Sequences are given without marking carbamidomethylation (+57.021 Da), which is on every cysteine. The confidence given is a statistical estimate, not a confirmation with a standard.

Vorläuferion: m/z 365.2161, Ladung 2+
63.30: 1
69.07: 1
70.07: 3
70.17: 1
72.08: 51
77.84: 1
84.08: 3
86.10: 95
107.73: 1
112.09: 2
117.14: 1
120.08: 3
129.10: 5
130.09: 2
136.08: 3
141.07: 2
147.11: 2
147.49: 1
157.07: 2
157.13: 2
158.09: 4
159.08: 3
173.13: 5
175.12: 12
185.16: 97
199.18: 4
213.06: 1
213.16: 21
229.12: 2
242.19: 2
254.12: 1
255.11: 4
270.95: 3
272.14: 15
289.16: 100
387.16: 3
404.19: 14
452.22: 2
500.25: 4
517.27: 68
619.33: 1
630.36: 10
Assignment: VILDGGR, firm, 98%
Chemical formula: C31H56N10O10 | Monoisotopic mass: 728.4181 Da | Backbone bonds with an ion: 5 of 6 | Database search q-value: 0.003 | Protein: Uncharacterized protein (ASPBRDRAFT_115826, A0A1L9UXZ2) | Residues: 792-798 | Protein's organism: Aspergillus brasiliensis
Assigned peaks:
  175.12 y1
  289.16 y3
  404.19 y4
  517.27 y5
  630.36 y6
  213.16 b2
  158.09 y1-NH3
  272.14 y3-NH3
  387.16 y4-NH3
  500.25 y5-NH3
  185.16 a2
  229.12 LD internal
  72.08 imm. V
  86.10 imm. L/I
  112.09 imm. R-NH3

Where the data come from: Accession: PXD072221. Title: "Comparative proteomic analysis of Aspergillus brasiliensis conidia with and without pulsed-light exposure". The material is from Aspergillus brasiliensis CBS 101740. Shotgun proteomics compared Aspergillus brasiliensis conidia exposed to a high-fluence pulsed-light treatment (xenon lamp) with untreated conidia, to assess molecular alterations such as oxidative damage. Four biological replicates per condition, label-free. The sample: strain: CBS 101740; material: conidia; treatment: untreated control; dose: 0 J/cm2. Protease used: trypsin. Tandem mass spectra were obtained on Q Exactive HF.